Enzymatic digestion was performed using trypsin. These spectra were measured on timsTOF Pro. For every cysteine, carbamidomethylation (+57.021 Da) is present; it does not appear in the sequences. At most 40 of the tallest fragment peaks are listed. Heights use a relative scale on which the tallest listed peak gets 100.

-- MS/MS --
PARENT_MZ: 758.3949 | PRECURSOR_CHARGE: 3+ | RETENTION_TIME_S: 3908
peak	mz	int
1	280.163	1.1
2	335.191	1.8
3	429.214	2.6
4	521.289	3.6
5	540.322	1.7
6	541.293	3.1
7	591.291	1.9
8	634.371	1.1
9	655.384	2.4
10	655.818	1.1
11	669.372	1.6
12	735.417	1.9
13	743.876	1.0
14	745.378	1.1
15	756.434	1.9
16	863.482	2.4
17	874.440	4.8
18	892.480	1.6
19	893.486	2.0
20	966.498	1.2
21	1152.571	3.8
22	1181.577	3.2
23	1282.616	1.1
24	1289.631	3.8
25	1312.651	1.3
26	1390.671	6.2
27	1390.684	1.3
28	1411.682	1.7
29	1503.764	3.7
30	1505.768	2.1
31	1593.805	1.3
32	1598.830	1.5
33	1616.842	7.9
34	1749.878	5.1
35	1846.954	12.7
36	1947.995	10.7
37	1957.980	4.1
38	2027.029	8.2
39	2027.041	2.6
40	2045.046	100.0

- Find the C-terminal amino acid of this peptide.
  K, that is, lysine.

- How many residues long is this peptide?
  It contains 21 residues.

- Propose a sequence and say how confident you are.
  VEPTVMILTHSSDQTLSVSTK 0.99

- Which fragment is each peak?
  y3 at 335.19, internal PTVM at 429.21, y5 at 521.29, y6 at 634.37, internal PTVMIL at 655.38, y7 at 735.42, y14-NH3²⁺ at 743.88, y8 at 863.48, y16²⁺ at 874.44, y11 at 1152.57, y12 at 1289.63, y13 at 1390.68, y14 at 1503.76, y15-H2O at 1598.83, y15 at 1616.84, y17 at 1846.95, y18 at 1948.00, y19-H2O at 2027.04, y19 at 2045.05

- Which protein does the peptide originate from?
  Complement component 8, gamma polypeptide (c8g, A0A8D0CQZ6, Sander lucioperca), residues 85 to 105.

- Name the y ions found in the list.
  y3, y5, y6, y7, y8, y11, y12, y13, y14, y15, y16, y17, y18 and y19.

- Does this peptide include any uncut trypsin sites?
  None present.